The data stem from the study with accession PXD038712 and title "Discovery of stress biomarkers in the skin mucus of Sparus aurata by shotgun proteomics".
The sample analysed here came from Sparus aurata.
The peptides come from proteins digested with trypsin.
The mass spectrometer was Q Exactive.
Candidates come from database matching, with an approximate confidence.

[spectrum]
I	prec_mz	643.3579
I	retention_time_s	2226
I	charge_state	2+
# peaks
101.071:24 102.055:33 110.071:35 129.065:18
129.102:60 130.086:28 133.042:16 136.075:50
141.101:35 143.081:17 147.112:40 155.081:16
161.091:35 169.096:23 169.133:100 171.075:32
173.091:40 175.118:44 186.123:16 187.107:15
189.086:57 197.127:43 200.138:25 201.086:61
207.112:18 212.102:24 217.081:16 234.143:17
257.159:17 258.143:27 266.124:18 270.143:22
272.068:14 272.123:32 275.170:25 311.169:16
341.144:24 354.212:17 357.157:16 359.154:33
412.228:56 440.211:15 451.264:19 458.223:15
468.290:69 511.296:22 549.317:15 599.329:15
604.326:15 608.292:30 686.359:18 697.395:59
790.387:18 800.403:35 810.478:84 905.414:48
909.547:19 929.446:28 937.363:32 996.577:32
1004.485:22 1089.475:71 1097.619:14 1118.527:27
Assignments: 147.112 y(1), 275.170 y(2), 412.228 y(3), 511.296 y(4), 697.395 y(6), 810.478 y(7), 909.547 y(8), 996.577 y(9), 1097.619 y(10), 549.317 y(10)(2+), 189.086 b(2), 129.102 y(1)-H2O, 130.086 y(1)-NH3, 257.159 y(2)-H2O, 258.143 y(2)-NH3, 171.075 b(2)-H2O, 272.123 b(3)-H2O, 359.154 b(4)-H2O, 458.223 b(5)-H2O, 161.091 a(2), 101.071 imm Q, 110.071 imm H
Best hit: TSTSVLSVVHQK
Confidence: 99%
Monoisotopic mass: 1284.7038 Da
Share of listed intensity explained: 39%
Cleavages seen: 9 of 11
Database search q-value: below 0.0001
Taxon: Sparus aurata
Precursor neutral mass: 1284.701 Da